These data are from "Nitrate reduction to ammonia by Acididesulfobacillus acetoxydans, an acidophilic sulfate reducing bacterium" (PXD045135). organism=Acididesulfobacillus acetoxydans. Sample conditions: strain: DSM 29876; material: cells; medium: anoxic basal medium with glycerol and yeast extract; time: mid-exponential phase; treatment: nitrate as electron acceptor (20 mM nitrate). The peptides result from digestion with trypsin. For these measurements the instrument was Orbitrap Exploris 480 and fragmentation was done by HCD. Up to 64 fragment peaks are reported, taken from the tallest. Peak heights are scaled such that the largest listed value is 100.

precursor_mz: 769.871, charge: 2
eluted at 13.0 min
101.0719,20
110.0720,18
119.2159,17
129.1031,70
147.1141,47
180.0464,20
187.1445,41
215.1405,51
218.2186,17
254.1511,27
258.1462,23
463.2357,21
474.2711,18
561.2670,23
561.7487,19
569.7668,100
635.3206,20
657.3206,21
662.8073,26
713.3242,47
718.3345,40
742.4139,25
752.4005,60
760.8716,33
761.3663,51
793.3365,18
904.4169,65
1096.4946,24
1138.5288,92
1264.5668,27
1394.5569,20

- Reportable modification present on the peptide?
  No, there is none to report.

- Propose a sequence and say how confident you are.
  1) LTGEPHWEDQAQK - almost certain

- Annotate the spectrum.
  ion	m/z
y1+	147.1141
y4+	474.2711
y6+	718.3345
y7+	904.4169
y9+	1138.5288
y9++	569.7668
y11++	662.8073
y12++	713.3242
b2+	215.1405
b6+	635.3206
b11+	1264.5668
y1-H2O+	129.1031
y2-NH3+	258.1462
y9-NH3++	561.2670
b3-H2O+	254.1511
a2+	187.1445
prec-H2O++	760.8716
prec-NH3++	761.3663
int. PHWEDQ	793.3365
Q immonium	101.0719
H immonium	110.0720

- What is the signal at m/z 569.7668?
  For m/z 569.7668, the assignment is y9++: the last 9 residues (PHWEDQAQK), charge 2+.

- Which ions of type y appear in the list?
  y1, y4, y6, y7, y9, y11 and y12.

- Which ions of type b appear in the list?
  b2, b6 and b11.